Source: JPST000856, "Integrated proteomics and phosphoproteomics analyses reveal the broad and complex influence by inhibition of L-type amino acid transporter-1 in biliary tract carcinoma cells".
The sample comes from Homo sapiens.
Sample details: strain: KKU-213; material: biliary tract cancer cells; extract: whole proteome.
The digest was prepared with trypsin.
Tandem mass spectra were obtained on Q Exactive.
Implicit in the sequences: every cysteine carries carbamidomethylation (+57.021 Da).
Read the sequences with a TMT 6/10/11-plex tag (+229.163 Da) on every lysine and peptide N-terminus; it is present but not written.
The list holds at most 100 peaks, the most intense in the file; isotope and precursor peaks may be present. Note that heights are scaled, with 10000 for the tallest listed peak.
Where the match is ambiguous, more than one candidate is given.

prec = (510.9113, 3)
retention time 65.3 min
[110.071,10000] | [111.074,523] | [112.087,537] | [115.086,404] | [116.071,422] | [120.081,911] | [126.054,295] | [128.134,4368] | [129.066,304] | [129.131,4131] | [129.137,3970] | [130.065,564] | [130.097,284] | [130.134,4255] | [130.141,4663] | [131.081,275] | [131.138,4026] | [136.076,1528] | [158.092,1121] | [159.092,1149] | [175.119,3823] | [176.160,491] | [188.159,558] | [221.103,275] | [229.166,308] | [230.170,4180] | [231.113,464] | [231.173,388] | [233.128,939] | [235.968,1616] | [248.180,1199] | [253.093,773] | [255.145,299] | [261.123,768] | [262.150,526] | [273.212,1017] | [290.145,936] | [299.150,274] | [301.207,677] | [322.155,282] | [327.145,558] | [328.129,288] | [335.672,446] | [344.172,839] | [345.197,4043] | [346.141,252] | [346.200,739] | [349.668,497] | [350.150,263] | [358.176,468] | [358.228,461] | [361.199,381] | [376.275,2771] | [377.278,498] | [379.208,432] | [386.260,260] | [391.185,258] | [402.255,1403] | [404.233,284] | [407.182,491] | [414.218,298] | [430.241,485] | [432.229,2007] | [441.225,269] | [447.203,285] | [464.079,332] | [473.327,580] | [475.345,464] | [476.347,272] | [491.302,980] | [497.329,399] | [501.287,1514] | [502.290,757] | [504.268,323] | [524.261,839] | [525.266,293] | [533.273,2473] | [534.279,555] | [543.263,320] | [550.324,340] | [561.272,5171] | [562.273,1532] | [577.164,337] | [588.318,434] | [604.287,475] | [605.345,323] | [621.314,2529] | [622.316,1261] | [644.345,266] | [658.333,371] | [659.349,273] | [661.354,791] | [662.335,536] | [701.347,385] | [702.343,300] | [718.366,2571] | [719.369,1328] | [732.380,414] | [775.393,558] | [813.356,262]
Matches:
1) N[Deamidated]SEHDPPYWR (confident)
Mods: deamidation on N1
Monoisotopic mass: 1529.7102 Da
Explained intensity: 72%
Bond coverage: 9 of 9
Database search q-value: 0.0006
Order not shown by the fragments: none
Ions assigned: y1 175.119, y2 361.199, y3 524.261, y4 621.314, y5 718.366, b1 345.197, b2 432.229, b3 561.272, b4 2+ 349.668, b5 813.356, b5 2+ 407.182, y1-NH3 158.092, y2-NH3 344.172, y4-NH3 604.287, b2-H2O 414.218, b3-H2O 543.263, a2 404.233, a3 533.273, internal PY-CO 233.128, internal HD 253.093, internal PY 261.123, internal YW-CO 322.155, internal YW 350.150, internal PPY 358.176, internal PYW 447.203, H immonium 110.071, R-NH3 immonium 112.087, Y immonium 136.076, W immonium 159.092, tag ion 230.170, tag reporter 128.134, tag reporter 129.131, tag reporter 129.137, tag reporter 130.134, tag reporter 130.141, tag reporter 131.138, H immonium 13C 111.074, tag ion 13C 231.173, b1 13C 346.200, y3 13C 525.266, a3 13C 534.279, b3 13C 562.273, y4 13C 622.316, y5 13C 719.369